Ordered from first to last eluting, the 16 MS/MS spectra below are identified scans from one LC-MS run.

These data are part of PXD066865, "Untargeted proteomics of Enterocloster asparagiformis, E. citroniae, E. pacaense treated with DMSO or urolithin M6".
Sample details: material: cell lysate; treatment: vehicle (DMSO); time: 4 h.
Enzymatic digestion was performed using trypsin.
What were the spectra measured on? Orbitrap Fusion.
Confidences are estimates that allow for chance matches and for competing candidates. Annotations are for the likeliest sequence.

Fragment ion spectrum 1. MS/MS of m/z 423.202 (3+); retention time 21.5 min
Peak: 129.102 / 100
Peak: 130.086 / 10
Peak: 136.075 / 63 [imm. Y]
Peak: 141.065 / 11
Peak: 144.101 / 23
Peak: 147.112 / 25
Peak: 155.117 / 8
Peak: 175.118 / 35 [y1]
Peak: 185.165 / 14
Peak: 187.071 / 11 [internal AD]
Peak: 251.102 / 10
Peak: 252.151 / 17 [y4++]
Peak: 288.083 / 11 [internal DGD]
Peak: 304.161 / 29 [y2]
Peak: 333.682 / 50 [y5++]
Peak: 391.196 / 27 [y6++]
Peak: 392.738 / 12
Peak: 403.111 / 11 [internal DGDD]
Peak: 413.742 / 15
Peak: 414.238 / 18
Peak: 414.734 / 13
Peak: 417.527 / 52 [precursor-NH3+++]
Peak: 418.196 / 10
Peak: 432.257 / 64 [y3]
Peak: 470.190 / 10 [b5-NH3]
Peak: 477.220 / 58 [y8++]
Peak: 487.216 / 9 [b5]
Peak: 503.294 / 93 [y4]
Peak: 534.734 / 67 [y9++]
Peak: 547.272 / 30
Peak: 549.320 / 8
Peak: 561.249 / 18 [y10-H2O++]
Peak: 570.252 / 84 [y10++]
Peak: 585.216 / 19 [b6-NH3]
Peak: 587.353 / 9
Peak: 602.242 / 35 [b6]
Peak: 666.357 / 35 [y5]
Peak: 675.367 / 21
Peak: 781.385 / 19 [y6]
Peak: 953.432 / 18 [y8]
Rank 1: KADGDDYAKER
Assignment confidence: 99%
Modifications: none
Chemical formula: C52H82N16O21
Matched intensity: 71%
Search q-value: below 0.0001
Observed mass: 1266.584 Da

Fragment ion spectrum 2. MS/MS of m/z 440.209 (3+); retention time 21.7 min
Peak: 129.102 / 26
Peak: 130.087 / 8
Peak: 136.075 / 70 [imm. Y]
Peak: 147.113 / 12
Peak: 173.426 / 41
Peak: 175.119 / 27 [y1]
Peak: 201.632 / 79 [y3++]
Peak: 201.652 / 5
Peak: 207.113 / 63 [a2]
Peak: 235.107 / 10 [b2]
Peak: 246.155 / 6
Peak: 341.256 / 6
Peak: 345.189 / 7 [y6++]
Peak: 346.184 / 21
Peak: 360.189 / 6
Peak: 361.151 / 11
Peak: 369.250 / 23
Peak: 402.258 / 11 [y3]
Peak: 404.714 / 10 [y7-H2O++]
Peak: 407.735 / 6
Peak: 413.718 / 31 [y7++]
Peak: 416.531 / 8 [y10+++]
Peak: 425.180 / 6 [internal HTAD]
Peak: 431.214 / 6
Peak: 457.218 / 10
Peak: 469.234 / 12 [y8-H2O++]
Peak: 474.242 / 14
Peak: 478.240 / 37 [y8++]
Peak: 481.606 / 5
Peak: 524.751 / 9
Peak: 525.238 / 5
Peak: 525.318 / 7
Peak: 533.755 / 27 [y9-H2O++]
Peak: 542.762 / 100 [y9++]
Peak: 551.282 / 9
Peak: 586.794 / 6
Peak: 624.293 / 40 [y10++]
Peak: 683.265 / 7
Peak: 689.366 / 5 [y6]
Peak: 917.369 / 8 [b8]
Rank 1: AYEEHTADARR
Assignment confidence: 99%
Modifications: none
Chemical formula: C54H83N19O20
Matched intensity: 69%
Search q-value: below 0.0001
Observed mass: 1317.605 Da

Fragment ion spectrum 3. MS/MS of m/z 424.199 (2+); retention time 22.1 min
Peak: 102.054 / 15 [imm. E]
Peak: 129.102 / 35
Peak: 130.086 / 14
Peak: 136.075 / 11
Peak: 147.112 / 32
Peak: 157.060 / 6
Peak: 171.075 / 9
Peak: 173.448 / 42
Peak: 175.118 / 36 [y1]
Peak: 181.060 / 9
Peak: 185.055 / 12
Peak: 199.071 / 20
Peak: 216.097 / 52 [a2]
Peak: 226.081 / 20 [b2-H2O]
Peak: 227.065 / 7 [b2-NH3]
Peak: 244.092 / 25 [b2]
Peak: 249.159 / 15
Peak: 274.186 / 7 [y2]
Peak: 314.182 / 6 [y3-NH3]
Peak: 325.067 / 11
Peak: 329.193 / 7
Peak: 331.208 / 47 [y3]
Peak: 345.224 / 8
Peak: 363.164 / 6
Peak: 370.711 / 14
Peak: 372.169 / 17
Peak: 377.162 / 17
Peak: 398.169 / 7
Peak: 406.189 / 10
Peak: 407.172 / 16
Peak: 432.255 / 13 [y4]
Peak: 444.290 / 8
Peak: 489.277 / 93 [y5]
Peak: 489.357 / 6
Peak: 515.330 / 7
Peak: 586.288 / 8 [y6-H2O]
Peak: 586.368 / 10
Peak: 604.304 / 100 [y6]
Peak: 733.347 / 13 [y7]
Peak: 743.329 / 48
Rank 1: NEDGTGVR
Assignment confidence: 99%
Modifications: none
Chemical formula: C32H54N12O15
Matched intensity: 53%
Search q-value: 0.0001
Observed mass: 846.383 Da

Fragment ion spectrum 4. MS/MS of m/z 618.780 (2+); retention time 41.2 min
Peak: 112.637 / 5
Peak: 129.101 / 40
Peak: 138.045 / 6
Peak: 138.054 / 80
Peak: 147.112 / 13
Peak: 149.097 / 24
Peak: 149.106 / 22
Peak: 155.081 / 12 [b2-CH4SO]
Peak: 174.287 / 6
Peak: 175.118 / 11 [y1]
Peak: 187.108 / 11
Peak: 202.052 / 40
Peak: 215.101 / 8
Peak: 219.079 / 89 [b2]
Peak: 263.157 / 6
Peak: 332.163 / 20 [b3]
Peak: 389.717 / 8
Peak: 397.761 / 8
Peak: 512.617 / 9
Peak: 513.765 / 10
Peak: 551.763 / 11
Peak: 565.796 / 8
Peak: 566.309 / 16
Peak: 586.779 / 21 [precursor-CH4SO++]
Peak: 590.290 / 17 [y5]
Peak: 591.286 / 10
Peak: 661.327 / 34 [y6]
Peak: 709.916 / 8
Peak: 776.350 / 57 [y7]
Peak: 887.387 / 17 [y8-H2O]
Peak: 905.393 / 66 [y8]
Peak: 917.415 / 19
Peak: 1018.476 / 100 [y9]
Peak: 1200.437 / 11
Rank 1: AM[Oxidation]IEDAEQTGR
Assignment confidence: 99%
Modifications: oxidation on M2
Chemical formula: C48H81N15O21S
Matched intensity: 54%
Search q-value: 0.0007
Observed mass: 1235.545 Da

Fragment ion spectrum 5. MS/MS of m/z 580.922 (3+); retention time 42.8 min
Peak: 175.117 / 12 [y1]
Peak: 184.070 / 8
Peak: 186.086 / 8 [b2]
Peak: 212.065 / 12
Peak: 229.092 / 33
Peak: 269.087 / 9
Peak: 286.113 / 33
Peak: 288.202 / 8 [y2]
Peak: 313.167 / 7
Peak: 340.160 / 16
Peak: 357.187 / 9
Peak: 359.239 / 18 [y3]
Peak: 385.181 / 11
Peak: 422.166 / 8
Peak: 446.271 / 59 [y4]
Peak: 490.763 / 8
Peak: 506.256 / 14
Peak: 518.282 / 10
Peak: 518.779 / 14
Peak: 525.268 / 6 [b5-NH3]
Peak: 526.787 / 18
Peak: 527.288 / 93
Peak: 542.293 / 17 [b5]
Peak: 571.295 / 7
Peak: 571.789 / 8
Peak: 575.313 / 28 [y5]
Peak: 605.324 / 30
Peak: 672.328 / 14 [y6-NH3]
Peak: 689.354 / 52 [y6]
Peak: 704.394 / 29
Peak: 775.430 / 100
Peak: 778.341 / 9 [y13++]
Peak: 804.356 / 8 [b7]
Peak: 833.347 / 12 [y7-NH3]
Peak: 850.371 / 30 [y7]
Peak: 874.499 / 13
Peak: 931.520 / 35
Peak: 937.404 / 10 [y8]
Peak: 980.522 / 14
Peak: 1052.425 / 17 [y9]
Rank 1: ANKEVM[+15.9949]DSC[+58.0055]NESALR
Assignment confidence: 90%
Observed mass: 1739.744 Da

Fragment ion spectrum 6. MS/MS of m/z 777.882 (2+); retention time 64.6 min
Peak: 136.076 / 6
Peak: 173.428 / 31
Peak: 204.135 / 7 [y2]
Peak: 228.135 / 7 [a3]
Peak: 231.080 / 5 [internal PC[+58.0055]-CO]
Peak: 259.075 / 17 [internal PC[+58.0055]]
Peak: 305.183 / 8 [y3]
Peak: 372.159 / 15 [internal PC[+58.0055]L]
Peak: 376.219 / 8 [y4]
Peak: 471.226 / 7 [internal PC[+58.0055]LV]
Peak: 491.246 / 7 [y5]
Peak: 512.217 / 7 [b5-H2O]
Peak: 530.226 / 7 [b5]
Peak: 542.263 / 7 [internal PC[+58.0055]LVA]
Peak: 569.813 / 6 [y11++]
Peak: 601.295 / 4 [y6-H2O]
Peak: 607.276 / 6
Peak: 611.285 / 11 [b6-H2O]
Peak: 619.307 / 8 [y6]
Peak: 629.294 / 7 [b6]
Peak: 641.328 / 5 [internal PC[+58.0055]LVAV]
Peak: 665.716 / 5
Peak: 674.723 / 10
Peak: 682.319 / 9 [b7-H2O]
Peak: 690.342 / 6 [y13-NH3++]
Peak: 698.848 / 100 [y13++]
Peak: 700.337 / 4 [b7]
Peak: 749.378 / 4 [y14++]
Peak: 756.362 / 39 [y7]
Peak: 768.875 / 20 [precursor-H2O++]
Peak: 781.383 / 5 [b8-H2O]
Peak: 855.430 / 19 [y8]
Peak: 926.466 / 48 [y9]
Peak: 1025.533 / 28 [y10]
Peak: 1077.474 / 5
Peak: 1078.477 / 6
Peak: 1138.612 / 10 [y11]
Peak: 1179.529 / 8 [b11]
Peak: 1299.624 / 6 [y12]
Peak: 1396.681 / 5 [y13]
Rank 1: GTPC[+58.0055]LVAVHQDATGK
Assignment confidence: 90%
Observed mass: 1553.749 Da

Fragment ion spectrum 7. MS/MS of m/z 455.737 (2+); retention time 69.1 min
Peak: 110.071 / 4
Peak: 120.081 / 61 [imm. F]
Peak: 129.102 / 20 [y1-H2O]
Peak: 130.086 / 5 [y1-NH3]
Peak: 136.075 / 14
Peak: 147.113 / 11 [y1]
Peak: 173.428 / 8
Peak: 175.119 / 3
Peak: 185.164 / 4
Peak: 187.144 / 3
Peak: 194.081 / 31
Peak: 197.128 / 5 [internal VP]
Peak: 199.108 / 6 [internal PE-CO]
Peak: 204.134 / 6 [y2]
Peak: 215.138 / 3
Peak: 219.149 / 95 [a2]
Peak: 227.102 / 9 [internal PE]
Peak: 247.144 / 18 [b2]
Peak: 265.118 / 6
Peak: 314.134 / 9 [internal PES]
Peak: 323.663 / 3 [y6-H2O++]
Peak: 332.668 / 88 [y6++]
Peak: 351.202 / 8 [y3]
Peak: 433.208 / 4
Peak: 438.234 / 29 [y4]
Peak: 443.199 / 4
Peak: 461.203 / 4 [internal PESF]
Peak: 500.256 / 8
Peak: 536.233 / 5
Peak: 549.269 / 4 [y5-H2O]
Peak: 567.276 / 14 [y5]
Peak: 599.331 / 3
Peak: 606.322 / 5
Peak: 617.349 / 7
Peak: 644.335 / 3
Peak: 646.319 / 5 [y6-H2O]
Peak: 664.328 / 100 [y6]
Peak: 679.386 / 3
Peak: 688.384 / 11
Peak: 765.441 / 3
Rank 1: FVPESFGK
Assignment confidence: 99%
Modifications: none
Chemical formula: C44H63N9O12
Matched intensity: 79%
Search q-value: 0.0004
Observed mass: 909.459 Da

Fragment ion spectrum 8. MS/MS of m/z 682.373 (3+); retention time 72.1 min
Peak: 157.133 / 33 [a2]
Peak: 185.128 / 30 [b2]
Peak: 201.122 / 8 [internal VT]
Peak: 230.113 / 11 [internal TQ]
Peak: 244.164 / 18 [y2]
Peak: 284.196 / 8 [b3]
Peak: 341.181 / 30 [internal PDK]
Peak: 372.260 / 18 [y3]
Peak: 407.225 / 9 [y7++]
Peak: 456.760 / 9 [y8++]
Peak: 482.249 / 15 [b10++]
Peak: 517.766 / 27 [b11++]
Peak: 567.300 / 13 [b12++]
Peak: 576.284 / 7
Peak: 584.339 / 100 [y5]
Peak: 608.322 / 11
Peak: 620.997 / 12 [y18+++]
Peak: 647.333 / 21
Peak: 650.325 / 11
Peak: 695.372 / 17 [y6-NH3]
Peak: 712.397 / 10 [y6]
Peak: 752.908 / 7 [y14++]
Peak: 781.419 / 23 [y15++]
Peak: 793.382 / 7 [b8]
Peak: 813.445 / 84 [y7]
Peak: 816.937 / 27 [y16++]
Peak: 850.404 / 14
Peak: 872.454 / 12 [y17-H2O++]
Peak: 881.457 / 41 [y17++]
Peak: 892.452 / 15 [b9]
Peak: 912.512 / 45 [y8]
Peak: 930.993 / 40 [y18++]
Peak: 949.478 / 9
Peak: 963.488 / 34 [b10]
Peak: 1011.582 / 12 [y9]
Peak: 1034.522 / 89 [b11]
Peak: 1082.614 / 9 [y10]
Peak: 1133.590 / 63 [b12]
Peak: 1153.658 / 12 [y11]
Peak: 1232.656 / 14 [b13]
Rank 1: ALVEAGHDVAAVVTQPDKPK
Assignment confidence: 99%
Modifications: none
Chemical formula: C90H149N25O29
Matched intensity: 92%
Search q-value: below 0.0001
Observed mass: 2044.097 Da

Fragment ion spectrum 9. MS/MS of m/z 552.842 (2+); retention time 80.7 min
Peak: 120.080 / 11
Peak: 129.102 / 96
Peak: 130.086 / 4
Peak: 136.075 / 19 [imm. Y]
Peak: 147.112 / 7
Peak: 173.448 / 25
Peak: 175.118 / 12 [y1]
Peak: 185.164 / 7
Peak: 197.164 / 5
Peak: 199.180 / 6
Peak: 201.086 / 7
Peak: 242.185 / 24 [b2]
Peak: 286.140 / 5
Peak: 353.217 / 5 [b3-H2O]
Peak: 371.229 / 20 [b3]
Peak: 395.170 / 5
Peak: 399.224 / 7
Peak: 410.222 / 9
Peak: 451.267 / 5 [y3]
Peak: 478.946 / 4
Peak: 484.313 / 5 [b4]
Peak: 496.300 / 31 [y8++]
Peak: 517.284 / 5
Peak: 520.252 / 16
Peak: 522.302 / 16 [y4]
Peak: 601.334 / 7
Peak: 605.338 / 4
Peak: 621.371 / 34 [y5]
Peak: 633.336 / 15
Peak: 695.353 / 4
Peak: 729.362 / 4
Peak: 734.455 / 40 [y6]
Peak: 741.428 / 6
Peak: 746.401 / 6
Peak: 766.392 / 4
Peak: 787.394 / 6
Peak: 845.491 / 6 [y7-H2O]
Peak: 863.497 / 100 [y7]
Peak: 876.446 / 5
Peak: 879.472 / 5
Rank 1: LKEIVAYLR
Assignment confidence: 99%
Modifications: none
Chemical formula: C52H89N13O13
Matched intensity: 53%
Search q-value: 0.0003
Observed mass: 1103.669 Da

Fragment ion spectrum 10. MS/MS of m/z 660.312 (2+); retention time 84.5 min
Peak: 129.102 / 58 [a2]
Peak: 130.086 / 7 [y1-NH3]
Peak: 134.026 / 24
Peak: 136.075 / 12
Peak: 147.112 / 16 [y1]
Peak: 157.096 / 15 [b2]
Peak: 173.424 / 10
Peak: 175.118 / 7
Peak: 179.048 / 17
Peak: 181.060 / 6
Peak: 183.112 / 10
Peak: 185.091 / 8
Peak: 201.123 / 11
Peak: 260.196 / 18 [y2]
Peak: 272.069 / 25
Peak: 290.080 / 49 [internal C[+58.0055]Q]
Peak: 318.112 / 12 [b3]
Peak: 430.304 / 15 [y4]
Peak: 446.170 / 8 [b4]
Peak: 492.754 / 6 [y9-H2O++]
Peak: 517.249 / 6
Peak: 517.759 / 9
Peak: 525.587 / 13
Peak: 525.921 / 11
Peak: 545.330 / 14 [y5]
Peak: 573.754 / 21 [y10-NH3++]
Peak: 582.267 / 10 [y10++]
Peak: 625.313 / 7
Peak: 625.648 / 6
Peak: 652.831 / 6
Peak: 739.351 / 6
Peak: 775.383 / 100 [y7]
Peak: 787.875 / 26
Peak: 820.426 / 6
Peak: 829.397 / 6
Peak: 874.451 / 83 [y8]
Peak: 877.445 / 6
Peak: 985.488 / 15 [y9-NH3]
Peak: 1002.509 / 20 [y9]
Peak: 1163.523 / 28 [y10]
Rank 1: GVC[+58.0055]QVDDDGILK
Assignment confidence: 90%
Observed mass: 1318.609 Da

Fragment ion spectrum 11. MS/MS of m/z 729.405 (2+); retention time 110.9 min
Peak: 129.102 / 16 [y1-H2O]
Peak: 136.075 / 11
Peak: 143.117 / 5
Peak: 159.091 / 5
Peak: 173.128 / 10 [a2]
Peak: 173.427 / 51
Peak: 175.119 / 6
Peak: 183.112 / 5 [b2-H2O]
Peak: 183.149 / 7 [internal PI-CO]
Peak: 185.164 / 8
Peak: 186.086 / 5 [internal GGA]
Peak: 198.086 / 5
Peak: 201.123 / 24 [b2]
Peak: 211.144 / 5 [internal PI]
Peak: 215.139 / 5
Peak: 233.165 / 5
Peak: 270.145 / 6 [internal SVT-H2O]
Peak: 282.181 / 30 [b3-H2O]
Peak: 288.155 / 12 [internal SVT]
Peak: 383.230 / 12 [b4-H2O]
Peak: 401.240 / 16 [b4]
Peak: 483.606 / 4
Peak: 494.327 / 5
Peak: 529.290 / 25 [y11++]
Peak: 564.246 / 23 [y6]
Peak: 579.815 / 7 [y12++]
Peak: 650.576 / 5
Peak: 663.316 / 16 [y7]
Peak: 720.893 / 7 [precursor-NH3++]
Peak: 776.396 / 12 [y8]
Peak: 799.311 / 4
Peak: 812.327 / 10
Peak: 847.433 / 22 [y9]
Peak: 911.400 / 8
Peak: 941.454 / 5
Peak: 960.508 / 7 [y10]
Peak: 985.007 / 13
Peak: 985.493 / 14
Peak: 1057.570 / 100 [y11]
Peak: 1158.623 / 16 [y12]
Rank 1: ISVTPIALVGGAAC[+58.0055]K
Assignment confidence: 90%
Observed mass: 1456.795 Da

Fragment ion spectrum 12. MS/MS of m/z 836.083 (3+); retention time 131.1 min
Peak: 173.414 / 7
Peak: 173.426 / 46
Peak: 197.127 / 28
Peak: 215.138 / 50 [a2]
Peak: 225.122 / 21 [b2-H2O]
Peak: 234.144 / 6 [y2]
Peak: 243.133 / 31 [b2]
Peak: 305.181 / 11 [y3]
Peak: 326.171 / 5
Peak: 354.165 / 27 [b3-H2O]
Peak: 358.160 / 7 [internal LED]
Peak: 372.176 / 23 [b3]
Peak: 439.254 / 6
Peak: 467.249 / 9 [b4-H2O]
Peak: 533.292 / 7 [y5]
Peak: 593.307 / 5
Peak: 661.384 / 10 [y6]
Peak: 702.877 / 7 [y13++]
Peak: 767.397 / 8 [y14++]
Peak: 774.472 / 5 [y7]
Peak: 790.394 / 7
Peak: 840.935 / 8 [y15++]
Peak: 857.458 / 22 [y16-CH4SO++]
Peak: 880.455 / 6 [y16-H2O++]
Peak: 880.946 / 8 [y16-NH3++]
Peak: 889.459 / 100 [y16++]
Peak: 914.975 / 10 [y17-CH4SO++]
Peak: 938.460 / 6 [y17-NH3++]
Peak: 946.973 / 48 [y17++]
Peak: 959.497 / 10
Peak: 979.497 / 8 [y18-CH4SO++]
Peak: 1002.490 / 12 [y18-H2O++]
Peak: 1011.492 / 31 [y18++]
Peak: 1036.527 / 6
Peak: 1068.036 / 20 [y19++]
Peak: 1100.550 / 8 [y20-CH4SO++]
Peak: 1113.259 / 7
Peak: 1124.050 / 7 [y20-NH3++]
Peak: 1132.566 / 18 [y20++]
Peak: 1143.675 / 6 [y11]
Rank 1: EIELEDPFENM[Oxidation]GAQLIKEVASK
Assignment confidence: 99%
Modifications: oxidation on M11
Chemical formula: C109H176N26O39S
Matched intensity: 81%
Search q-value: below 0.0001
Observed mass: 2505.227 Da

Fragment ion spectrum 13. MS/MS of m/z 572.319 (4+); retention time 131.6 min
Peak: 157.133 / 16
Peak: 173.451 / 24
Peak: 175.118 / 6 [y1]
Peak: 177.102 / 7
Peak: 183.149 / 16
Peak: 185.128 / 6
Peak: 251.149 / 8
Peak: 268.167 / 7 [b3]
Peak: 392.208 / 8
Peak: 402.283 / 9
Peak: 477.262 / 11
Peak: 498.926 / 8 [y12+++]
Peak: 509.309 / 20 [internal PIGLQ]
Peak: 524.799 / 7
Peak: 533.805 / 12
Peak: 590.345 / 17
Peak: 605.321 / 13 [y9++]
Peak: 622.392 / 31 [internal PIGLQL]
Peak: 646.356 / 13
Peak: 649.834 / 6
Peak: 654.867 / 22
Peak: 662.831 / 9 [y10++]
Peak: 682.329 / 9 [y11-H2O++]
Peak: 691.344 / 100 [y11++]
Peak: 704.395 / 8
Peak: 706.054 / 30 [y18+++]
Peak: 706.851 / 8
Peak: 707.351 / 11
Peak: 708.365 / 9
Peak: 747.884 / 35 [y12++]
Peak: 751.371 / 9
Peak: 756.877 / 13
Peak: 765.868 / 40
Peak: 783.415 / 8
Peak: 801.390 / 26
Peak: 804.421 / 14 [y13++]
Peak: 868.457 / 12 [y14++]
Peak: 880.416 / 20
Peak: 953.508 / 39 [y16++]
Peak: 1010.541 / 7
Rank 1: GLPIGLQLIGDC[+58.0055]FKEKDIIR
Assignment confidence: 90%
Observed mass: 2285.247 Da

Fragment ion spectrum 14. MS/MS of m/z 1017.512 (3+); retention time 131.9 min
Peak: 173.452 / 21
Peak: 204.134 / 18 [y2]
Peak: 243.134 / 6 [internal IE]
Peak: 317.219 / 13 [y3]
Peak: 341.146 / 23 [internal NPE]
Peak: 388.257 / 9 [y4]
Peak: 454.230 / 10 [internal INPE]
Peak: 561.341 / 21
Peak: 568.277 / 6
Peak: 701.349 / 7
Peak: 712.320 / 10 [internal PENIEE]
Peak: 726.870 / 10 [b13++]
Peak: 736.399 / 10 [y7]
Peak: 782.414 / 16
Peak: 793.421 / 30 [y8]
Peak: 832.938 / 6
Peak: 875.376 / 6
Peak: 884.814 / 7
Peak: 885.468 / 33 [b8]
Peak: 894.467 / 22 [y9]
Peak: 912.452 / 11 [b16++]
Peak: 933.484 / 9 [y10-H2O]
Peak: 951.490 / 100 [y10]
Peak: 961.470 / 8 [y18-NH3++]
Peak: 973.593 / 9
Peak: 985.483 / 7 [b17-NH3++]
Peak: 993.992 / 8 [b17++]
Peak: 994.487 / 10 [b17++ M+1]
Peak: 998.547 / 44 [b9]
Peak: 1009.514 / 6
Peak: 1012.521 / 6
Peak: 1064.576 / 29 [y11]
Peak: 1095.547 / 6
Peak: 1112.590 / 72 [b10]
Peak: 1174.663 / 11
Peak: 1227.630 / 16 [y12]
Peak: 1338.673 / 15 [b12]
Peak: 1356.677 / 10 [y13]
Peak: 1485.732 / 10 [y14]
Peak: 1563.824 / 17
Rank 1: IALRNC[+58.0055]GVINPENIEEYIGTGGYQALGK
Assignment confidence: 90%
Observed mass: 3049.514 Da

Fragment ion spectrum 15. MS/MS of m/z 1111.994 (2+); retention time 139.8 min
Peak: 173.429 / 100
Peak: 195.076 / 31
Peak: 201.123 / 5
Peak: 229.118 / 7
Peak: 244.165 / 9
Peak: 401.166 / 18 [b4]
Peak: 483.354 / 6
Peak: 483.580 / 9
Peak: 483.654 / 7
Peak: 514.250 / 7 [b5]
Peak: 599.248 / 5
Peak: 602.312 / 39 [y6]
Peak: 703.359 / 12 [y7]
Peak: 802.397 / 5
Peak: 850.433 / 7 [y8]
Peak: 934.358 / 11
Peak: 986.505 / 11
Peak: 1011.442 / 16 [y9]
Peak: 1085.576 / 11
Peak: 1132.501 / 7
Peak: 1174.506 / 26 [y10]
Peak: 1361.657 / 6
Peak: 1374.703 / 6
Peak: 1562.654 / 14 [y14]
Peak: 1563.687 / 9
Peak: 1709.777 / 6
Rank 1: GDLDLFSDSVYC[+58.0055]FTPSGDVK
Assignment confidence: 90%
Observed mass: 2221.973 Da

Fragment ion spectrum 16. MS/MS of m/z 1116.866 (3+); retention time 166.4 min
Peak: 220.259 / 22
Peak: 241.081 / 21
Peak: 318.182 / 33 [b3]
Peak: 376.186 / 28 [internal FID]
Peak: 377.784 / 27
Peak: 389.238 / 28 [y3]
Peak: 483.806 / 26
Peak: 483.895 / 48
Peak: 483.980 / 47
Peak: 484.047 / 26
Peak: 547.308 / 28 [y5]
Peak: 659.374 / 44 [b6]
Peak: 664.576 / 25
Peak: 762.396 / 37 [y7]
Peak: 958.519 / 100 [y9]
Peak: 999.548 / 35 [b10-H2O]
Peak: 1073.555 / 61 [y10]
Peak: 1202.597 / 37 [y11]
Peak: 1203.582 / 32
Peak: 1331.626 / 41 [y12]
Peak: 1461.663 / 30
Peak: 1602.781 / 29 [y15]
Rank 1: AVFIDIVTSAAEEAEEAAAEEEDPVTNGTIEK
Assignment confidence: 90%
Modifications: none
Chemical formula: C143H226N34O58
Matched intensity: 62%
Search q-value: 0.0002
Observed mass: 3347.576 Da